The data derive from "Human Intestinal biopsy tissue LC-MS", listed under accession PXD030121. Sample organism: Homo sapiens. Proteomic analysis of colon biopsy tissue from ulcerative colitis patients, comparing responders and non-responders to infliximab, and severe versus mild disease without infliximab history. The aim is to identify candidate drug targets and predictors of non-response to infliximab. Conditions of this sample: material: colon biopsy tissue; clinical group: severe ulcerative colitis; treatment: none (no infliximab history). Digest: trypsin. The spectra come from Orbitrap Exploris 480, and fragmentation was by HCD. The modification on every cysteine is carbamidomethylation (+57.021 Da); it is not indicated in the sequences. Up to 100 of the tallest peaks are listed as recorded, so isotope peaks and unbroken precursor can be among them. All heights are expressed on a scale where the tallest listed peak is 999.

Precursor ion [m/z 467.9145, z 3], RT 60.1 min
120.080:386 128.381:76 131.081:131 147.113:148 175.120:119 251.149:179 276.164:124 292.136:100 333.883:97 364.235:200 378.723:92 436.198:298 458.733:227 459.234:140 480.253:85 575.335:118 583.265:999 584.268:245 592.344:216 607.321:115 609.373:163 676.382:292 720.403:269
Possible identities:
* LHLLDQVFCTR [0.99]
PTMs: only the fixed ones; Calculated monoisotopic mass: 1400.7235 Da; Intensity explained: 65%; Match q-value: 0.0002; Protein: FYVE, RhoGEF and PH domain-containing protein 3 (FGD3, Q5JSP0); Order not shown by the fragments: L1-H2, L4-D5
Peak annotations: y1 175.120 | y2 276.164 | y3 436.198 | y4 583.265 | y4++ 292.136 | b2 251.149 | b3 364.235 | b5 592.344 | b6 720.403 | F immonium 120.080 | y4 isotope 584.268